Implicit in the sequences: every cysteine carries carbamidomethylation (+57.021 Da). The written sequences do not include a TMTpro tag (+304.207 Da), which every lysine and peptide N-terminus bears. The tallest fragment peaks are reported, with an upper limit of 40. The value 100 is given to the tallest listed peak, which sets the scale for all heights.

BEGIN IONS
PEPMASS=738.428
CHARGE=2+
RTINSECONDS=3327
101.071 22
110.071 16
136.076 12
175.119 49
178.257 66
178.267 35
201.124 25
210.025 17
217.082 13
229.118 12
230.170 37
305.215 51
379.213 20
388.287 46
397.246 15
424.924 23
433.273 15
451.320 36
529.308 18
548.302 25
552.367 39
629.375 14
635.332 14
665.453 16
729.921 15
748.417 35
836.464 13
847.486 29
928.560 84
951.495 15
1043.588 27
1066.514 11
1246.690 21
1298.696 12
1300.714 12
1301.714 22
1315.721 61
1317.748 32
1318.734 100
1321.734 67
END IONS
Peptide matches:
1. QDSLVINLNR | 99%
Calculated monoisotopic mass: 1474.8428 Da
Bond coverage: 6 of 9
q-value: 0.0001
Measured neutral mass: 1474.841 Da
Residues the ladder does not order: I6-N9
Peak identities: 928.560 -> y8 | 305.215 -> cleaved tag | 175.119 -> y1 | 748.417 -> b4 | 847.486 -> b5 | 1043.588 -> y9 | 548.302 -> b2 | 101.071 -> immonium Q | 729.921 -> precursor-NH3²⁺ | 433.273 -> b1 | 635.332 -> b3 | 629.375 -> y5

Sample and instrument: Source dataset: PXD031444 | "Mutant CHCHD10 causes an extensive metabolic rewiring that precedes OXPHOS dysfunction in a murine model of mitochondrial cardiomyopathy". Biological source: Mus musculus. Recorded for this sample: material: heart. The digesting enzyme was trypsin. Instrument: Orbitrap Fusion Lumos (fragmentation by HCD).